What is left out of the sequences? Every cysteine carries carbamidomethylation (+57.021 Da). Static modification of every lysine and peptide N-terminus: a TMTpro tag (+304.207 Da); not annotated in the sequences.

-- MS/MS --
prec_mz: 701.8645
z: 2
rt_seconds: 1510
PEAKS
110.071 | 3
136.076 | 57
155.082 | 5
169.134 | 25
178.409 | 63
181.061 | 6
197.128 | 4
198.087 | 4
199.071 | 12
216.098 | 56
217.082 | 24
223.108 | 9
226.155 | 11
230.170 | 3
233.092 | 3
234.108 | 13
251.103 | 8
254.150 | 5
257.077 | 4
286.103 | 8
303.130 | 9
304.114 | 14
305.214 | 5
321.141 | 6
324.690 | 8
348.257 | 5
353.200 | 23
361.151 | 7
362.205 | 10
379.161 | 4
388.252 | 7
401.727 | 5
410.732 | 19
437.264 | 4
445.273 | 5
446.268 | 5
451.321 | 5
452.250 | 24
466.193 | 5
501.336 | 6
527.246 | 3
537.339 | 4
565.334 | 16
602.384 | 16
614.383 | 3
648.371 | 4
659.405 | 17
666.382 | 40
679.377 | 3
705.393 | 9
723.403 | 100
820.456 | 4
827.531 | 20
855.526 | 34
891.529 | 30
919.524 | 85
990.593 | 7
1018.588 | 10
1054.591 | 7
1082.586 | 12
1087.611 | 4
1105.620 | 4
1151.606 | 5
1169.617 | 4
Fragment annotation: 723.40 b4 | 919.52 b6 | 136.08 imm Y | 216.10 y2-18 | 666.38 b3 | 855.53 b6-64 | 891.53 a6 | 169.13 internal-PV-28 | 217.08 y2-17 | 452.25 b1 | 659.41 b4-64 | 565.33 b2 | 602.38 b3-64 | 304.11 y3-17 | 234.11 y2 | 1082.59 b7 | 1018.59 b7-64 | 303.13 y3-18 | 705.39 b4-18 | 223.11 internal-YS-28 | 251.10 internal-YS | 361.15 internal-YSQ-18 | 1054.59 a7 | 501.34 b2-64 | 321.14 y3 | 155.08 internal-GP | 466.19 y4-18 | 254.15 internal-GPV | 305.21 cleaved tag | 1151.61 b8-18 | 648.37 b3-18 | 537.34 a2 | 820.46 b5 | 1105.62 b8-64 | 197.13 internal-PV | 379.16 internal-YSQ | 1169.62 b8 | 233.09 internal-YS-18
Likeliest peptide: M[+15.9949]LTGPVYSQS
Certainty: 0.99
Competing matches: -
Modified residues: oxidation on M1
Molecular formula: C55[13C]7H100N12[15N]2O20S
Theoretical neutral mass: 1401.7135 Da
Precursor error: +0.7 ppm
Explained intensity: 73%
Backbone bonds with an ion: 8 of 9
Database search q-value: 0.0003
Taxon: Homo sapiens
Neutral mass: 1401.714 Da
Cleavage: one end was not made by the enzyme
Order not shown by the fragments: Q9-S10

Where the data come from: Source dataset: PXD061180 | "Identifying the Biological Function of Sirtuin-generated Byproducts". Organism(s): Homo sapiens. Sample conditions: strain: HCT116; material: cell lysate; extract: soluble fraction after 48-58 °C heat gradient; multiplexed treatments: water control, O-acetyl-ADP-ribose, ADP-ribose, nicotinamide, NAD, AMP (1 mM each). The digest was prepared with trypsin. Instrument = Orbitrap Fusion Lumos; fragmentation = HCD.